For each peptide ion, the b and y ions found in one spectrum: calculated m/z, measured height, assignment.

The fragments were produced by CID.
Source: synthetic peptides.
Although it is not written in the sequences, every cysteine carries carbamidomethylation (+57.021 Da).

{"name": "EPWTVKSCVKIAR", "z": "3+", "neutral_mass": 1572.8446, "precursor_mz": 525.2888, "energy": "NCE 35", "peaks": [[175.119, 5, "y1"], [180.124, 1, "y3 2+"], [227.103, 2, "b2"], [244.171, 5, "y4 2+"], [246.156, 5, "y2"], [293.705, 5, "y5 2+"], [359.240, 27, "y3"], [371.200, 2, "b6 2+"], [373.721, 5, "y6 2+"], [413.182, 2, "b3"], [417.237, 35, "y7 2+"], [481.284, 100, "y8 2+"], [487.335, 27, "y4"], [494.731, 5, "b8 2+"], [530.818, 32, "y9 2+"], [544.266, 3, "b9 2+"], [581.342, 69, "y10 2+"], [586.404, 7, "y5"], [608.313, 3, "b10 2+"], [613.298, 2, "b5"], [674.382, 67, "y11 2+"], [700.374, 6, "b12 2+"], [741.393, 1, "b6"], [746.434, 3, "y6"], [828.425, 1, "b7"], [833.466, 7, "y7"], [961.561, 1, "y8"], [988.456, 1, "b8"], [1060.630, 1, "y9"], [1161.677, 1, "y10"], [1215.619, 1, "b10"], [1328.703, 1, "b11"]]}

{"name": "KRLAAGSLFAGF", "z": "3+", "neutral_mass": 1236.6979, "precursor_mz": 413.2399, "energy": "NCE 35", "peaks": [[143.105, 1, "b2 2+"], [166.086, 14, "y1"], [223.108, 11, "y2"], [235.166, 1, "b4 2+"], [285.203, 1, "b2"], [294.145, 3, "y3"], [299.195, 1, "b6 2+"], [398.287, 2, "b3"], [399.253, 1, "b8 2+"], [441.213, 1, "y4"], [469.325, 1, "b4"], [472.787, 15, "b9 2+"], [508.306, 52, "b10 2+"], [536.817, 100, "b11 2+"], [540.362, 1, "b5"], [554.297, 1, "y5"], [555.309, 1, "y11 2+"], [597.383, 1, "b6"], [641.329, 1, "y6"], [684.415, 1, "b7"], [698.351, 1, "y7"], [797.499, 1, "b8"], [944.568, 1, "b9"]]}

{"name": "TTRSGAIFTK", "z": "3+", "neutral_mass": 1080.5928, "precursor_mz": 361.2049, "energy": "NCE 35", "peaks": [[147.113, 5, "y1"], [180.106, 1, "b3 2+"], [198.118, 12, "y3 2+"], [203.103, 5, "b2"], [248.160, 9, "y2"], [252.132, 2, "b5 2+"], [254.660, 29, "y4 2+"], [287.651, 10, "b6 2+"], [290.179, 4, "y5 2+"], [318.689, 2, "y6 2+"], [344.193, 13, "b7 2+"], [359.204, 1, "b3"], [362.205, 1, "y7 2+"], [395.229, 84, "y3"], [417.727, 2, "b8 2+"], [440.256, 63, "y8 2+"], [446.236, 2, "b4"], [468.251, 3, "b9 2+"], [490.780, 100, "y9 2+"], [503.257, 5, "b5"], [508.313, 27, "y4"], [574.294, 34, "b6"], [579.350, 4, "y5"], [636.372, 1, "y6"], [687.378, 5, "b7"], [723.404, 1, "y7"], [834.447, 1, "b8"]]}

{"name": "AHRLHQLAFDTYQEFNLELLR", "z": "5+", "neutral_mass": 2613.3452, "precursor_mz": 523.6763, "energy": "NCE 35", "peaks": [[160.101, 1, "b4 3+"], [175.119, 5, "y1"], [183.106, 1, "b3 2+"], [201.147, 3, "y3 2+"], [205.787, 1, "b5 3+"], [209.103, 1, "b2"], [239.648, 1, "b4 2+"], [248.474, 1, "b6 3+"], [265.668, 2, "y4 2+"], [286.168, 1, "b7 3+"], [288.203, 15, "y2"], [308.177, 1, "b5 2+"], [322.211, 10, "y5 2+"], [358.870, 1, "b9 3+"], [365.204, 1, "b3"], [372.207, 1, "b6 2+"], [379.232, 3, "y6 2+"], [397.212, 7, "b10 3+"], [401.287, 67, "y3"], [428.749, 3, "b7 2+"], [430.895, 17, "b11 3+"], [452.766, 10, "y7 2+"], [464.267, 10, "b8 2+"], [478.288, 4, "b4"], [485.249, 21, "b12 3+"], [517.287, 10, "y8 2+"], [530.330, 32, "y4"], [570.950, 18, "b14 3+"], [581.317, 51, "y9 2+"], [595.315, 13, "b10 2+"], [615.347, 8, "b5"], [643.414, 11, "y5"], [645.839, 100, "b11 2+"], [657.987, 58, "b16 3+"], [662.848, 10, "y10 2+"], [695.682, 28, "b17 3+"], [713.029, 2, "y17 3+"], [713.372, 2, "y11 2+"], [727.370, 25, "b12 2+"], [743.406, 1, "b6"], [750.723, 1, "y18 3+"], [757.457, 3, "y6"], [776.390, 1, "b19 3+"], [791.400, 3, "b13 2+"], [802.757, 1, "y19 3+"], [848.443, 1, "y20 3+"], [856.490, 8, "b7"], [904.525, 1, "y7"], [927.527, 1, "b8"], [929.455, 2, "b15 2+"], [986.477, 4, "b16 2+"], [1033.568, 1, "y8"], [1043.019, 1, "b17 2+"]]}

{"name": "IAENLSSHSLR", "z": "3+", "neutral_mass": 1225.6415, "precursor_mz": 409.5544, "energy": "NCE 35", "peaks": [[175.119, 1, "y1"], [185.128, 16, "b2"], [188.121, 1, "y3 2+"], [256.651, 1, "y4 2+"], [288.203, 1, "y2"], [300.167, 2, "y5 2+"], [314.171, 2, "b3"], [343.683, 4, "y6 2+"], [375.235, 4, "y3"], [400.225, 17, "y7 2+"], [426.714, 1, "b8 2+"], [428.214, 2, "b4"], [457.246, 12, "y8 2+"], [521.767, 75, "y9 2+"], [526.772, 1, "b10 2+"], [541.298, 2, "b5"], [557.286, 100, "y10 2+"], [599.326, 2, "y5"], [628.330, 1, "b6"], [686.358, 2, "y6"], [715.362, 1, "b7"], [799.442, 1, "y7"], [913.485, 1, "y8"], [939.453, 1, "b9"]]}

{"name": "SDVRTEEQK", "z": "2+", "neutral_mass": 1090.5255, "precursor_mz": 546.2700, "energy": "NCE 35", "peaks": [[203.066, 1, "b2"], [229.622, 1, "b4 2+"], [267.132, 1, "y4 2+"], [275.171, 4, "y2"], [280.145, 1, "b5 2+"], [302.135, 1, "b3"], [317.656, 1, "y5 2+"], [395.706, 1, "y6 2+"], [404.214, 1, "y3"], [409.188, 1, "b7 2+"], [445.241, 100, "y7 2+"], [458.236, 1, "b4"], [473.217, 1, "b8 2+"], [502.754, 1, "y8 2+"], [533.257, 1, "y4"], [559.283, 1, "b5"], [634.304, 1, "y5"], [688.326, 4, "b6"], [790.405, 1, "y6"], [817.369, 13, "b7"], [889.474, 1, "y7"], [945.427, 6, "b8"], [1004.501, 1, "y8"]]}

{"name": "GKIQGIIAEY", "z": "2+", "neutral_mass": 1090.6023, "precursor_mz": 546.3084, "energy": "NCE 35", "peaks": [[182.081, 100, "y1"], [186.124, 2, "b2"], [299.190, 3, "b6 2+"], [299.208, 3, "b3"], [311.124, 6, "y2"], [382.161, 8, "y3"], [427.266, 9, "b4"], [484.288, 2, "b5"], [495.245, 33, "y4"], [517.798, 1, "y9 2+"], [597.372, 41, "b6"], [608.329, 1, "y5"], [665.350, 9, "y6"], [710.456, 15, "b7"], [781.493, 15, "b8"], [793.409, 1, "y7"], [906.493, 2, "y8"], [910.536, 27, "b9"]]}

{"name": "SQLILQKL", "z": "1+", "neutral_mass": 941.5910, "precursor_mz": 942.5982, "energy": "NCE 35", "peaks": [[329.182, 79, "b3"], [388.255, 19, "y3"], [442.266, 100, "b4"], [501.340, 62, "y4"], [555.350, 99, "b5"], [614.424, 31, "y5"], [683.409, 93, "b6"], [727.508, 36, "y6"], [811.504, 48, "b7"], [855.566, 1, "y7"]]}